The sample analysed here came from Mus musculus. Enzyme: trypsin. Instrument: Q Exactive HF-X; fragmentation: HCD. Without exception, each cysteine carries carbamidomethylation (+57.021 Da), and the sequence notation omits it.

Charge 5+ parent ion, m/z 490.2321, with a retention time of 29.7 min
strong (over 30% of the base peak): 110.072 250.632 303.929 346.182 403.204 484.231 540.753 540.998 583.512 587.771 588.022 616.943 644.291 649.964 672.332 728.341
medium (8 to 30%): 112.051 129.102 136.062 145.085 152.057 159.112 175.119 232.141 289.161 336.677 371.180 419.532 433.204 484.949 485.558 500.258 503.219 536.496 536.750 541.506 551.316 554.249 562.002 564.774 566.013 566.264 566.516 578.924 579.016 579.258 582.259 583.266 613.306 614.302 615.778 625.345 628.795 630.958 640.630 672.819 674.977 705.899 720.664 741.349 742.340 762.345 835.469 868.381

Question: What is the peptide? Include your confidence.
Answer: VSTHDQELGHLNNHHNGGPGGGGR
Certainty: secure

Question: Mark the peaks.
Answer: 649.964: b18^3 | 403.204: y5 | 110.072: imm(H) | 484.231: b9^2 | 346.182: y4 | 250.632: y6^2 | 728.341: y9 | 500.258: y6 | 614.302: y8 | 630.958: b17^3 | 289.161: y3 | 615.778: y13^2 | 433.204: y10^2 | 175.119: y1 | 674.977: y20^3 | 145.085: y3^2 | 720.664: y21^3 | 232.141: y2 | 159.112: a2

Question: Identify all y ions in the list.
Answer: y1, y2, y3, y4, y5, y6, y8, y9, y10, y13, y20 and y21.

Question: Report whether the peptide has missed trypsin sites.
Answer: No, none.

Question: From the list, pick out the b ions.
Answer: b9, b17 and b18.

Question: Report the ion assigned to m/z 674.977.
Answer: m/z 674.977 represents y20^3, namely the last 20 residues (DQELGHLNNHHNGGPGGGGR), charge 3+.